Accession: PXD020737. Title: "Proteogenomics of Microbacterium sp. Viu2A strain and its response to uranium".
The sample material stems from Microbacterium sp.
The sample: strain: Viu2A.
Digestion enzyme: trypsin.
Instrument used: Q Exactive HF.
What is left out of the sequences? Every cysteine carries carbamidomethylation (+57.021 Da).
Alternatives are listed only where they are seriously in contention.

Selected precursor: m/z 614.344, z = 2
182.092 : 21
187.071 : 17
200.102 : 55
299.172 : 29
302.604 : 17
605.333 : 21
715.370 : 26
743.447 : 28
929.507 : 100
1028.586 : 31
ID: QAVGEAAANIRK [90%]
Elemental formula: C51H90N18O17; Calculated mass: 1226.6731 Da; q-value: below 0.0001; Precursor neutral mass: 1226.673 Da; Order not fixed by the main ion series: Q1-A2, G4-E5, A6-K12
Annotation:
| m/z | ion |
|---|---|
| 929.507 | y9 |
| 200.102 | b2 |
| 1028.586 | y10 |
| 299.172 | b3 |
| 743.447 | y7 |
| 182.092 | b2-H2O |
| 605.333 | precursor-H2O 2+ |
| 187.071 | internal GE |